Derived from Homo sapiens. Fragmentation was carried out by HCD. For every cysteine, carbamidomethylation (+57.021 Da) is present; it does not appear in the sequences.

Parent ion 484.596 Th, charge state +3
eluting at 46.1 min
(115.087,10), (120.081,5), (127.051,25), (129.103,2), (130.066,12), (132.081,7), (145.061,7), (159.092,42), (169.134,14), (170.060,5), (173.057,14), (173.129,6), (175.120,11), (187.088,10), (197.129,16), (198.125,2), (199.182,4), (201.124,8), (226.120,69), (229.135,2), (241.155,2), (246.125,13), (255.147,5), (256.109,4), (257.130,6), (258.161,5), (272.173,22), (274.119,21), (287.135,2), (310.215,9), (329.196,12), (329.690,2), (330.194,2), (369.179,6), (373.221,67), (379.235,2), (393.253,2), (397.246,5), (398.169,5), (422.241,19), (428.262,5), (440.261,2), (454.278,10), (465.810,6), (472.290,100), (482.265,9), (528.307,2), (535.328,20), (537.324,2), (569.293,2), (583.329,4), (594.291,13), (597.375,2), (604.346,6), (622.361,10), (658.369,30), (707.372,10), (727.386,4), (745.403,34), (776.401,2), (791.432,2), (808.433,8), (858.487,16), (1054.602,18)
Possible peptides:
1. GDPQPVISWVTPR (very high, 99%)
Modified residues: none | Elemental formula: C66H102N18O19 | Explained intensity: 79% | Cleavages seen: 9 of 12 | Taxon: Homo sapiens | Precursor neutral mass: 1450.766 Da
What each peak is: 472.29 [y4], 226.12 [internal PQ], 373.22 [y3], 159.09 [W immonium], 745.40 [y6], 658.37 [y5], 272.17 [y2], 274.12 [internal SW], 535.33 [internal PQPVI], 422.24 [internal PQPV], 1054.60 [y9], 858.49 [y7], 197.13 [internal PV], 173.06 [b2], 169.13 [internal PV-CO], 246.13 [internal SW-CO], 594.29 [b6], 175.12 [y1], 707.37 [b7], 622.36 [internal PQPVIS], 454.28 [y4-H2O], 310.22 [internal PVI], 201.12 [internal IS], 145.06 [a2], 173.13 [internal IS-CO], 398.17 [b4], 397.25 [internal PVIS], 255.15 [y2-NH3], 583.33 [y10-NH3²⁺], 256.11 [internal SW-H2O], 727.39 [y6-H2O], 198.13 [internal PQ-CO], 329.69 [y5²⁺], 776.40 [b8-H2O]